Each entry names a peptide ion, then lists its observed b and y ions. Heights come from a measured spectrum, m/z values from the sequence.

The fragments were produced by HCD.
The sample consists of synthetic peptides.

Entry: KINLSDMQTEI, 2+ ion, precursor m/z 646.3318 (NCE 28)
peak 132.10 / 100 y1, peak 242.19 / 17 b2, peak 261.14 / 31 y2
peak 336.19 / 2 b6 2+, peak 356.23 / 22 b3, peak 362.19 / 42 y3
peak 401.71 / 9 b7 2+, peak 465.74 / 14 b8 2+, peak 469.31 / 51 b4
peak 490.25 / 10 y4, peak 516.26 / 37 b9 2+, peak 556.35 / 19 b5
peak 580.78 / 8 b10 2+, peak 621.29 / 4 y5, peak 671.37 / 79 b6
peak 802.41 / 65 b7, peak 930.47 / 79 b8, peak 1031.52 / 49 b9
peak 1160.56 / 31 b10

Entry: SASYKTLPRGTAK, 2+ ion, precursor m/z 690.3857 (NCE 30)
peak 147.11 / 6 y1, peak 159.08 / 15 b2, peak 218.15 / 4 y2
peak 246.11 / 26 b3, peak 376.22 / 4 y4, peak 409.17 / 9 b4
peak 486.30 / 20 y9 2+, peak 537.27 / 7 b5, peak 567.84 / 27 y10 2+
peak 611.35 / 50 y11 2+, peak 617.33 / 14 b12 2+, peak 629.37 / 52 y6
peak 638.31 / 16 b6, peak 646.87 / 8 y12 2+, peak 742.46 / 31 y7
peak 751.40 / 9 b7, peak 843.50 / 100 y8, peak 971.60 / 44 y9
peak 1134.66 / 6 y10, peak 1221.69 / 3 y11, peak 1233.66 / 3 b12

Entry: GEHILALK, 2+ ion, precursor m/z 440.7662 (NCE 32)
peak 147.11 / 79 y1, peak 187.07 / 10 b2, peak 260.20 / 27 y2
peak 311.17 / 1 b6 2+, peak 324.13 / 82 b3, peak 331.23 / 25 y3
peak 347.73 / 100 y6 2+, peak 412.26 / 5 y7 2+, peak 437.21 / 42 b4
peak 444.32 / 42 y4, peak 550.30 / 30 b5, peak 557.40 / 39 y5
peak 621.34 / 62 b6, peak 694.46 / 20 y6, peak 734.42 / 8 b7

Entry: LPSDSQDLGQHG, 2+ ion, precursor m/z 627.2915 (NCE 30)
peak 211.14 / 7 b2, peak 213.10 / 18 y2, peak 298.18 / 2 b3
peak 341.16 / 2 y3, peak 398.18 / 11 y4, peak 413.20 / 3 b4
peak 511.26 / 11 y5, peak 570.75 / 100 y11 2+, peak 589.78 / 3 b11 2+
peak 626.29 / 8 y6, peak 743.32 / 6 b7, peak 754.35 / 3 y7
peak 841.38 / 9 y8, peak 956.41 / 8 y9, peak 1041.48 / 4 b10
peak 1043.44 / 26 y10, peak 1140.49 / 6 y11

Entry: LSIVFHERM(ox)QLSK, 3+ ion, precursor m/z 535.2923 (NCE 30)
peak 147.11 / 19 y1, peak 201.12 / 36 b2, peak 234.14 / 10 y2
peak 347.23 / 4 y3, peak 522.77 / 6 y8 2+, peak 596.30 / 34 y9 2+
peak 629.32 / 12 b10 2+, peak 645.83 / 58 y10 2+, peak 702.38 / 62 y11 2+
peak 745.89 / 100 y12 2+

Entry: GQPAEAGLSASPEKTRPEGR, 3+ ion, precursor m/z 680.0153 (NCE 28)
peak 186.09 / 28 b2, peak 232.14 / 3 y2, peak 283.14 / 2 b3
peak 354.18 / 2 b4, peak 422.24 / 1 y7 2+, peak 483.22 / 4 b5
peak 535.29 / 2 y9 2+, peak 554.26 / 3 b6, peak 578.81 / 4 y10 2+
peak 614.33 / 7 y11 2+, peak 614.34 / 7 y5, peak 657.84 / 21 y12 2+
peak 714.38 / 8 y13 2+, peak 715.38 / 2 y6, peak 724.36 / 1 b8
peak 742.89 / 34 y14 2+, peak 778.41 / 28 y15 2+, peak 811.39 / 2 b9
peak 842.93 / 22 y16 2+, peak 878.45 / 11 y17 2+, peak 903.95 / 1 b18 2+
peak 926.98 / 100 y18 2+

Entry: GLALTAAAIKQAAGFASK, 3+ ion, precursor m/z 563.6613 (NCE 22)
peak 171.11 / 19 b2, peak 234.14 / 1 y2, peak 242.15 / 15 b3
peak 355.23 / 4 b4, peak 454.25 / 2 y9 2+, peak 455.79 / 1 b10 2+
peak 456.28 / 2 b5, peak 509.27 / 2 y5, peak 510.80 / 1 y10 2+
peak 519.82 / 2 b11 2+, peak 527.32 / 1 b6, peak 546.31 / 2 y11 2+
peak 555.34 / 1 b12 2+, peak 580.31 / 2 y6, peak 581.83 / 7 y12 2+
peak 617.35 / 15 y13 2+, peak 651.35 / 2 y7, peak 667.88 / 50 y14 2+
peak 669.39 / 1 b8, peak 724.42 / 38 y15 2+, peak 759.94 / 100 y16 2+
peak 779.40 / 2 y8, peak 782.48 / 1 b9

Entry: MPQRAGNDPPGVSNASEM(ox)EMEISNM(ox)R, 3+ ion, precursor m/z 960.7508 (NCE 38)
peak 175.12 / 7 y1, peak 322.15 / 2 y2, peak 435.70 / 5 b8 2+
peak 436.20 / 5 y3, peak 513.26 / 6 b4, peak 523.23 / 10 y4
peak 561.26 / 5 b11 2+, peak 636.31 / 6 y5, peak 641.32 / 2 b6
peak 755.36 / 9 b7, peak 765.36 / 6 y6, peak 870.39 / 100 b8
peak 896.40 / 7 y7, peak 967.44 / 5 b9, peak 1121.52 / 4 b11
peak 1326.58 / 2 y24 2+

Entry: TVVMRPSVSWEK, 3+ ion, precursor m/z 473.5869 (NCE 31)
peak 147.11 / 20 y1, peak 201.12 / 19 b2, peak 276.16 / 7 y2
peak 462.23 / 3 y3, peak 494.76 / 1 y8 2+, peak 549.27 / 3 y4
peak 560.28 / 18 y9 2+, peak 609.82 / 100 y10 2+, peak 648.34 / 1 y5
peak 659.35 / 8 y11 2+, peak 832.42 / 8 y7

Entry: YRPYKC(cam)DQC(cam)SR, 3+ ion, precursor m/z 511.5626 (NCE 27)
peak 175.12 / 5 y1, peak 262.15 / 9 y2, peak 320.17 / 34 b2
peak 354.70 / 9 b5 2+, peak 413.15 / 44 y6 2+, peak 422.18 / 37 y3
peak 434.71 / 43 b6 2+, peak 477.20 / 12 y7 2+, peak 492.22 / 100 b7 2+
peak 550.24 / 75 y4, peak 556.25 / 7 b8 2+, peak 558.73 / 4 y8 2+
peak 580.29 / 37 b4, peak 607.26 / 77 y9 2+, peak 636.27 / 2 b9 2+
peak 665.27 / 61 y5, peak 679.78 / 4 b10 2+, peak 708.38 / 55 b5
peak 825.30 / 48 y6, peak 953.39 / 3 y7, peak 983.44 / 4 b7

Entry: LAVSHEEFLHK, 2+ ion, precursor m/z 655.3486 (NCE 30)
peak 147.11 / 21 y1, peak 185.13 / 59 b2, peak 284.17 / 31 y2
peak 284.20 / 8 b3, peak 371.23 / 7 b4, peak 397.26 / 5 y3
peak 470.24 / 42 y7 2+, peak 508.29 / 8 b5, peak 513.75 / 62 y8 2+
peak 544.32 / 14 y4, peak 563.29 / 68 y9 2+, peak 582.30 / 21 b10 2+
peak 598.81 / 40 y10 2+, peak 637.33 / 21 b6, peak 673.37 / 18 y5
peak 766.37 / 16 b7, peak 802.41 / 34 y6, peak 913.44 / 34 b8
peak 939.47 / 32 y7, peak 1026.50 / 100 y8, peak 1026.53 / 100 b9
peak 1125.57 / 18 y9, peak 1163.58 / 9 b10, peak 1196.61 / 5 y10